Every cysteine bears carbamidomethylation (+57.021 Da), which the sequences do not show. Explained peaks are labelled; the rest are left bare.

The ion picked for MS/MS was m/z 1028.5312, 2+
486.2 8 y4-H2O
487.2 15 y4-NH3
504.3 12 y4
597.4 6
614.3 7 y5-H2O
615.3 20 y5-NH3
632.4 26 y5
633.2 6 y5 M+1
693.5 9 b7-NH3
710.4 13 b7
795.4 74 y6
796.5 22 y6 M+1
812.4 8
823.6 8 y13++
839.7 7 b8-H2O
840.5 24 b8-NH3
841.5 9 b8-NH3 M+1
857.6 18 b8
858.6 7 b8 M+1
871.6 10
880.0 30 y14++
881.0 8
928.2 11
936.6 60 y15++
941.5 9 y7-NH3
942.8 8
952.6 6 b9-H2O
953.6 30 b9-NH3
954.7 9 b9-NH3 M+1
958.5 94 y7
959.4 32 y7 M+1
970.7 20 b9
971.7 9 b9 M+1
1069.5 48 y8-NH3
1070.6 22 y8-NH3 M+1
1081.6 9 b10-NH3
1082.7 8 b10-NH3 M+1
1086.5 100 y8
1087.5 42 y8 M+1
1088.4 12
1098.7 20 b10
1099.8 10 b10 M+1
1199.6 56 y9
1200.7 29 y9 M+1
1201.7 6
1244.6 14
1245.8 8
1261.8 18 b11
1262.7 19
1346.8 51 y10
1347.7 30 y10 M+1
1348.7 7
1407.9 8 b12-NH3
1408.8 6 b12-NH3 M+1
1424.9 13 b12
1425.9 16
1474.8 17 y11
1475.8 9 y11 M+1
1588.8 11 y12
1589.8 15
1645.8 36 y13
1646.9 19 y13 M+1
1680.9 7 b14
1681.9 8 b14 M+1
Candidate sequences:
#1 AILLGNQFIQYYQQNDK: 0.99
Molecular formula: C94H142N24O28
Precursor error: +2.6 ppm
Explained intensity: 89%
Bond coverage: 13 of 16
From protein: Uncharacterized protein (mhp493, Q600G2)
Species: Mesomycoplasma hyopneumoniae

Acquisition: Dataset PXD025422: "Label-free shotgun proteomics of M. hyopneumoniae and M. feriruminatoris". The study covers Mesomycoplasma hyopneumoniae 232 and Mycoplasma feriruminatoris. Sample conditions: strain: 232; material: cells; medium: Hayflick medium without glucose with 0.5% sodium pyruvate; time: 48 h growth. Enzyme used for proteolysis: trypsin. Acquired on LTQ Orbitrap Velos with CID. Fragment m/z values are accurate only to about 0.5.